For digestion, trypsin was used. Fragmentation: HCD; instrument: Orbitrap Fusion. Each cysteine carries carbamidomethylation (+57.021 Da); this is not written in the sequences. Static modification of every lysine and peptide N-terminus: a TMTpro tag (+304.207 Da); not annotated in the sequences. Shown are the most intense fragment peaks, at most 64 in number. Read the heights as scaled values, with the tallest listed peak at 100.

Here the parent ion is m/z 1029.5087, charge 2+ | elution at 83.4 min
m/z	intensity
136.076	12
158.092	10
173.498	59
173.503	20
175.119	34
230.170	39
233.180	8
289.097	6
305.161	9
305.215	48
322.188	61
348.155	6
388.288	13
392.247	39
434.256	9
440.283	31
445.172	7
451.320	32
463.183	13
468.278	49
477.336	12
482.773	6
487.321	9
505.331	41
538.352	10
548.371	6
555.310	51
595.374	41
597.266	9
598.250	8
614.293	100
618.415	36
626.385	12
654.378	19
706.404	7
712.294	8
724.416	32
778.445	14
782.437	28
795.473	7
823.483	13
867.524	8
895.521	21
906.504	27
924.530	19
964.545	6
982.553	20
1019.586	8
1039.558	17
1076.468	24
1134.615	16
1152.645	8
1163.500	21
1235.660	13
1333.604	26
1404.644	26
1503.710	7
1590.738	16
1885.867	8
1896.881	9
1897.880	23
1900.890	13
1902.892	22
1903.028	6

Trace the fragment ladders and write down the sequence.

The uncharged mass of the precursor at m/z 1029.5087 (2+) is 2057.003 Da.

y series | from C-terminus | start H2O + H+ (19.018):
y1 175.119: +156.101 = R
y2 322.188: +147.069 = F
y4 614.293: +292.105 = a gap, perhaps E + Y
y(n) 1076.468: +462.175 = a gap (residues unknown)
y(n) 1163.500: +87.032 = S
y(n) 1333.604: +170.104 = a gap, perhaps A + V, or G + L/I
y(n) 1404.644: +71.040 = A
y(n) 1503.710: +99.066 = V
y(n) 1590.738: +87.028 = S
Subtracting the last y ion from MH+: 467.27 = Y with the terminal +304.21

b ladder (N-terminus first), start = proton (1.007):
b1 468.278: +467.271 = Y with the terminal +304.21
b2 555.310: +87.032 = S
b3 654.378: +99.068 = V
b(n) 782.437: +128.059 = a gap, perhaps Q, or A + G
b(n) 895.521: +113.084 = L/I
b(n) 982.553: +87.032 = S

Joining the ladders at b 782.437 and y 1333.604: 57.02 = G

Together the steps give YSVAGLS<462.175><292.105>FR, with each open stretch written as its mass. Leu and Ile weigh the same, so both are written L.

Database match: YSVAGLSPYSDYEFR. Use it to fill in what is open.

PYSD weighs 462.175, for the gap of 462.175.
YE weighs 292.106, for the gap of 292.105.
Peptide mass: 2057.007 Da (calculated).

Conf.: 0.99
Identified fragments:
Y immonium	136.076
y1-NH3	158.092
y1	175.119
y2-NH3	305.161
tag ion	305.215
y2	322.188
internal-SPY	348.155
a1	440.283
internal-PYSD	463.183
b1	468.278
b2	555.310
y4-NH3	597.266
y4	614.293
a3	626.385
b3	654.378
y5-NH3	712.294
b5	782.437
a6	867.524
b6	895.521
b7-H2O	964.545
b7	982.553
y8	1076.468
y9	1163.500
y11	1333.604
y12	1404.644
y13	1503.710
y14	1590.738
Apparently also in the isolation window: SIICQIDTVEGSK (2+), giving y1 451.320, b2 505.331, y2 538.352, y3 595.374, b3 618.415, y4 724.416, b4 778.445, y5 823.483, b5 906.504, y6 924.530, b6 1019.586, y7 1039.558, b7 1134.615, y8 1152.645, b8 1235.660